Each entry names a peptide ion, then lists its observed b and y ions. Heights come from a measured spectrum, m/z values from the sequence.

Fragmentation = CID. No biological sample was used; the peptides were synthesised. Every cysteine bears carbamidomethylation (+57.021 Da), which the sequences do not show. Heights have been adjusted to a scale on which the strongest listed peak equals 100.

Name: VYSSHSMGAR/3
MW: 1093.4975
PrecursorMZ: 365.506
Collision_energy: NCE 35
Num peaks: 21
152.092 1 y3^2+
175.119 3 y1
246.156 1 y2
261.129 2 y5^2+
263.139 23 b2
287.635 8 b5^2+
303.178 3 y3
329.658 6 y6^2+
331.151 3 b6^2+
350.171 5 b3
373.174 3 y7^2+
416.690 100 y8^2+
425.182 4 b8^2+
434.218 36 y4
437.203 4 b4
460.700 3 b9^2+
498.222 50 y9^2+
521.250 2 y5
574.262 1 b5
658.309 1 y6
661.294 1 b6

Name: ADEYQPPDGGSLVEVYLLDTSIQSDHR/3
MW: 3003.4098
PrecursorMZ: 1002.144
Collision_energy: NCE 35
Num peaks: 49
312.178 1 y2
316.114 1 b3
378.193 1 y6^2+
427.205 1 y3
472.233 1 y8^2+
479.177 1 b4
514.237 1 y4
529.747 1 y9^2+
586.289 1 y10^2+
607.236 5 b5
642.295 1 y5
642.831 1 y11^2+
704.289 1 b6
724.362 1 y12^2+
755.379 1 y6
773.897 1 y13^2+
838.418 1 y14^2+
842.411 1 y7
887.952 1 y15^2+
916.368 1 b8
943.459 1 y8
944.494 1 y16^2+
973.390 1 b9
988.010 1 y17^2+
1016.521 1 y18^2+
1030.411 1 b10
1045.032 3 y19^2+
1058.486 1 y9
1102.545 2 y20^2+
1117.443 1 b11
1151.072 5 y21^2+
1171.570 1 y10
1199.598 100 y22^2+
1230.527 1 b12
1263.627 2 y23^2+
1284.654 1 y11
1329.596 1 b13
1345.159 1 y24^2+
1415.656 1 b26^2+
1447.718 1 y12
1458.638 1 b14
1546.786 1 y13
1557.707 1 b15
1675.829 1 y14
1720.770 1 b16
1774.897 1 y15
1833.854 1 b17
1887.981 1 y16
1946.938 1 b18

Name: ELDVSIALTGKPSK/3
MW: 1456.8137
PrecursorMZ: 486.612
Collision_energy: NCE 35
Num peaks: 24
147.113 1 y1
234.145 1 y2
243.134 1 b2
258.661 1 y5^2+
309.184 1 y6^2+
331.198 1 y3
358.161 1 b3
365.727 1 y7^2+
401.245 16 y8^2+
457.229 1 b4
457.787 12 y9^2+
501.303 100 y10^2+
516.314 1 y5
544.261 1 b5
550.837 4 y11^2+
564.319 1 b11^2+
608.351 18 y12^2+
612.845 1 b12^2+
617.362 1 y6
657.345 1 b6
728.383 1 b7
730.446 1 y7
801.483 1 y8
841.467 1 b8

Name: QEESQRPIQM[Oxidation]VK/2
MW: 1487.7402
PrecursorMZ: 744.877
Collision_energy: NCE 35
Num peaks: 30
246.181 6 y2
258.108 9 b2
366.210 1 y6^2+
387.151 5 b3
393.217 14 y3
428.201 2 b7^2+
474.183 2 b4
484.743 3 b8^2+
508.289 2 y8^2+
521.275 27 y4
548.773 12 b9^2+
551.805 43 y9^2+
602.242 2 b5
616.327 100 y10^2+
622.290 37 b10^2+
634.359 4 y5
671.825 62 b11^2+
680.848 19 y11^2+
731.412 49 y6
758.343 34 b6
855.396 2 b7
887.513 15 y7
968.480 38 b8
1015.572 4 y8
1096.538 37 b9
1102.604 19 y9
1231.646 12 y10
1243.574 11 b10
1342.642 16 b11
1360.689 4 y11

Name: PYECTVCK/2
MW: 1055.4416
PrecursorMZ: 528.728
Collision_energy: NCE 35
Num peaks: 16
254.133 1 y4^2+
261.123 36 b2
307.143 26 y2
334.149 1 y5^2+
390.166 22 b3
398.670 1 y6^2+
406.212 8 y3
480.202 3 y7^2+
507.260 14 y4
550.197 8 b4
651.244 5 b5
667.290 56 y5
750.313 8 b6
796.333 100 y6
910.343 7 b7
959.396 58 y7

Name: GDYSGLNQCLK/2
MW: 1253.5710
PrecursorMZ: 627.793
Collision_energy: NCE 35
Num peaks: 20
260.197 6 y2
336.119 25 b3
388.210 3 y6^2+
420.228 26 y3
423.151 28 b4
460.237 9 y8^2+
480.173 10 b5
541.769 54 y9^2+
548.286 24 y4
593.257 35 b6
599.282 15 y10^2+
662.329 78 y5
707.299 12 b7
775.413 37 y6
832.435 96 y7
835.358 16 b8
919.467 100 y8
995.389 8 b9
1082.530 5 y9
1108.473 31 b10